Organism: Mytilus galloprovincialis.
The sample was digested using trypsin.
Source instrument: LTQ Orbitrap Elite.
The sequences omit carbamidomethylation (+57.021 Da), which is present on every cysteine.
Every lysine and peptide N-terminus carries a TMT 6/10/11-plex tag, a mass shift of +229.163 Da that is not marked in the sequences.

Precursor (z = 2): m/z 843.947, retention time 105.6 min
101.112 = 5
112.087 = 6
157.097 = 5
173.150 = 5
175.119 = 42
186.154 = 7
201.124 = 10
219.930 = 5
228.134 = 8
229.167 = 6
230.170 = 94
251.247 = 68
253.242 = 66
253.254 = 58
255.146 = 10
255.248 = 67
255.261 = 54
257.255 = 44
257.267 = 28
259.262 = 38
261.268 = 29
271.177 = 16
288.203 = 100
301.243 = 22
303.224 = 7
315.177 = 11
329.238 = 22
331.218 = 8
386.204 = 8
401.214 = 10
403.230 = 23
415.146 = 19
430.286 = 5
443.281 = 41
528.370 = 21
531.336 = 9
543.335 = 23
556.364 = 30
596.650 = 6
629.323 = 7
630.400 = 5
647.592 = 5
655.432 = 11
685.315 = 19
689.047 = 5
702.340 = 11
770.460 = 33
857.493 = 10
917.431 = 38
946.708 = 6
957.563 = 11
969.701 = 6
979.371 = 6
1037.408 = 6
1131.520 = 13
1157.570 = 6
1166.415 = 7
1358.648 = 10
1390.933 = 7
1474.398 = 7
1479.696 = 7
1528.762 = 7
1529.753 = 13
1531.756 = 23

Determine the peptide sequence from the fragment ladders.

The precursor appears at m/z 843.947 with charge 2+; its neutral mass is 1685.879 Da.

We read the y series from the C-terminus, starting from water plus a proton (19.018):
y1 175.119: +156.101 = R
y2 288.203: +113.084 = L/I
y3 403.230: +115.027 = D
y ion 702.340: +299.110 = a gap, not read here
y ion 917.431: +215.091 = a gap that fits N + T, or Q + S (order open)
y ion 1131.520: +214.089 = a gap that fits D + V (order open)
y ion 1358.648: +227.128 = a gap that fits A + R, or L/I + N, or Q + V (order open)
MH+ exceeds the last y ion by 328.24, corresponding to V with the terminal +229.16

Reading the b ions from the N-terminus, with a proton (1.007) as the start:
b1 329.238: +328.231 = V with the terminal +229.16
b2 443.281: +114.043 = N
b3 556.364: +113.083 = L/I
b4 655.432: +99.068 = V
b5 770.460: +115.028 = D
b6 857.493: +87.033 = S

Across the two ladders, b 857.493 to the complement of y 702.340: 128.06 = Q

These singly charged ions give only part of the sequence: VNLVDSQ{299.110}DLR. I and L are not distinguished.

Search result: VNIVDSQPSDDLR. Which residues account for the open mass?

299.110 = PSD (calculated 299.112)
Calculated mass 1685.879 Da; observed 1685.879 Da.

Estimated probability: 0.99
Interpreted peaks: 112.087 -> Imm-R-NH3 | 175.119 -> y1 | 230.170 -> tag ion | 271.177 -> y2-NH3 | 288.203 -> y2 | 301.243 -> a1 | 329.238 -> b1 | 386.204 -> y3-NH3 | 403.230 -> y3 | 415.146 -> internal-PSDD | 443.281 -> b2 | 528.370 -> a3 | 556.364 -> b3 | 655.432 -> b4 | 685.315 -> y6-NH3 | 702.340 -> y6 | 770.460 -> b5 | 857.493 -> b6 | 917.431 -> y8 | 1131.520 -> y10 | 1358.648 -> y12